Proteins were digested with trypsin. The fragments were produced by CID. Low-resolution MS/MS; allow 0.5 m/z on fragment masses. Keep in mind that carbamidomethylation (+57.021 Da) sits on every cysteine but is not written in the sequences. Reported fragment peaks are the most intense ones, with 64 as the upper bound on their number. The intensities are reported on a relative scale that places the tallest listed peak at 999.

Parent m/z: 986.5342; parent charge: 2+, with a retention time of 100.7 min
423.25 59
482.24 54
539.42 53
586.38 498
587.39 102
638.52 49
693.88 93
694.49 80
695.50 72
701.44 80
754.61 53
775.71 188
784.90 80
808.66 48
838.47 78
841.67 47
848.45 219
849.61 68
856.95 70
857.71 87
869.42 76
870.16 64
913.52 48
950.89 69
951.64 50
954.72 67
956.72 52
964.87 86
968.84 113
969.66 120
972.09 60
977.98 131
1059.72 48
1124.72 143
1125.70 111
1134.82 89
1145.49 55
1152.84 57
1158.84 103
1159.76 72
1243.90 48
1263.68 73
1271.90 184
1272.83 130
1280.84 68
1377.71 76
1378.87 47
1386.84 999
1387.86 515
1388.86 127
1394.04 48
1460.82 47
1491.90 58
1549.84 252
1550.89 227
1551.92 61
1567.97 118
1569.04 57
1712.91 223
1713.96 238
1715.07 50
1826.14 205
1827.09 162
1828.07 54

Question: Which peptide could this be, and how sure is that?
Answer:
#1 AYGISSIRPNVIDYYLK, confident

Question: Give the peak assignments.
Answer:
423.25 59 y3
482.24 54 none
539.42 53 none
586.38 498 y4
587.39 102 y4 isotope
638.52 49 none
693.88 93 b13++
694.49 80 none
695.50 72 none
701.44 80 y5
754.61 53 none
775.71 188 b14++ or y13-H2O++
784.90 80 none
808.66 48 none
838.47 78 none
841.67 47 none
848.45 219 b8
849.61 68 b8 isotope
856.95 70 none
857.71 87 none
869.42 76 none
870.16 64 none
913.52 48 y7
950.89 69 none
951.64 50 none
954.72 67 none
956.72 52 none
964.87 86 none
968.84 113 none
969.66 120 none
972.09 60 none
977.98 131 none
1059.72 48 b10
1124.72 143 y9
1125.70 111 y9 isotope
1134.82 89 none
1145.49 55 none
1152.84 57 none
1158.84 103 b11
1159.76 72 b11 isotope
1243.90 48 a12
1263.68 73 y10-NH3
1271.90 184 b12
1272.83 130 b12 isotope
1280.84 68 y10
1377.71 76 none
1378.87 47 none
1386.84 999 b13
1387.86 515 b13 isotope
1388.86 127 none
1394.04 48 y11
1460.82 47 none
1491.90 58 none
1549.84 252 b14
1550.89 227 b14 isotope
1551.92 61 none
1567.97 118 y13
1569.04 57 y13 isotope
1712.91 223 b15
1713.96 238 b15 isotope
1715.07 50 none
1826.14 205 b16
1827.09 162 b16 isotope
1828.07 54 none

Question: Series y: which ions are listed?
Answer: y3, y4, y5, y7, y9, y10, y11 and y13.